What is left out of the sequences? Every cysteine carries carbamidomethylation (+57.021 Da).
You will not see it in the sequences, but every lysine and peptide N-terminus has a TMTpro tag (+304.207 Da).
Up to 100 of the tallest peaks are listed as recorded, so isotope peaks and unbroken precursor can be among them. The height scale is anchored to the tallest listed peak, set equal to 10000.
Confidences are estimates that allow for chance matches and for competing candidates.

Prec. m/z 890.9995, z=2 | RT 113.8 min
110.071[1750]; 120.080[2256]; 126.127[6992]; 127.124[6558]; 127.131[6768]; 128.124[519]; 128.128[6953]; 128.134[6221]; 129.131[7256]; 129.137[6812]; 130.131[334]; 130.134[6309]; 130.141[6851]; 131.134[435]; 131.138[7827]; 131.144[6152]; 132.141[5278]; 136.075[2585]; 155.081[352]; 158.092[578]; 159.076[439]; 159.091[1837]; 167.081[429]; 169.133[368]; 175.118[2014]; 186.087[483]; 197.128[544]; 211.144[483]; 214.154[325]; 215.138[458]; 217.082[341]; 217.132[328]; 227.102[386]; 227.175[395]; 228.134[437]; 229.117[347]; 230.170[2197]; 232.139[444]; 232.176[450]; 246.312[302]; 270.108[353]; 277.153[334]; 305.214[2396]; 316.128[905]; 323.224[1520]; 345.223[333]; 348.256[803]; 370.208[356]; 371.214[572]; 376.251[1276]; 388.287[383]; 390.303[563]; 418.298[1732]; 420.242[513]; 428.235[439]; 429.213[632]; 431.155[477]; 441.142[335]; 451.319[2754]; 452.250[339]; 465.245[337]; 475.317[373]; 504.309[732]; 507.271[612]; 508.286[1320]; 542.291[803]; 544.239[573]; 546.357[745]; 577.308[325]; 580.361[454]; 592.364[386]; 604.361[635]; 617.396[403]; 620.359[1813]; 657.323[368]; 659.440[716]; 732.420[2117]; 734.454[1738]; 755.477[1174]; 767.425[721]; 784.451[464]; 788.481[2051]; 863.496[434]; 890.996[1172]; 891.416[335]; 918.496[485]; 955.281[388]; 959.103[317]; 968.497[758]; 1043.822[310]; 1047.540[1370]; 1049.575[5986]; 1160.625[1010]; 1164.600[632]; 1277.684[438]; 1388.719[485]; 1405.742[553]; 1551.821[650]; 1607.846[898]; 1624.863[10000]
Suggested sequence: AQLDWELIYIGR (prob. 99%)
Theoretical neutral mass: 1779.9844 Da
Matched intensity: 70%
From protein: Procollagen galactosyltransferase 2 (Colgalt2, Q6NVG7)
Position in protein: 458-469
Neutral mass: 1779.984 Da
Residues whose order the peaks leave open: none
Assigned peaks:
* 175.12 = y1
* 232.14 = y2
* 345.22 = y3
* 508.29 = y4
* 734.45 = y6
* 863.50 = y7
* 1049.58 = y8
* 1164.60 = y9
* 1277.68 = y10
* 1405.74 = y11
* 376.25 = b1
* 504.31 = b2
* 617.40 = b3
* 732.42 = b4
* 918.50 = b5
* 1047.54 = b6
* 1160.63 = b7
* 158.09 = y1-NH3
* 1388.72 = y11-NH3
* 348.26 = a1
* 891.00 = precursor++
* 429.21 = int. WEL
* 431.16 = int. DWE
* 544.24 = int. LDWE
* 136.08 = imm Y
* 159.09 = imm W
* 305.21 = cleaved tag
* 126.13 = reporter
* 127.12 = reporter
* 127.13 = reporter
* 128.12 = reporter
* 128.13 = reporter
* 128.13 = reporter
* 129.13 = reporter
* 129.14 = reporter
* 130.13 = reporter
* 130.13 = reporter
* 130.14 = reporter
* 131.13 = reporter
* 131.14 = reporter
* 131.14 = reporter
* 132.14 = reporter

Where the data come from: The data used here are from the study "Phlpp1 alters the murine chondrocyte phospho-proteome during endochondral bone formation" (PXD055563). organism=Mus musculus. The sample: material: chondrocytes; extract: total protein (unenriched); fraction: 09. Digestion of the proteins employed trypsin. Acquisition instrument: Orbitrap Fusion Lumos.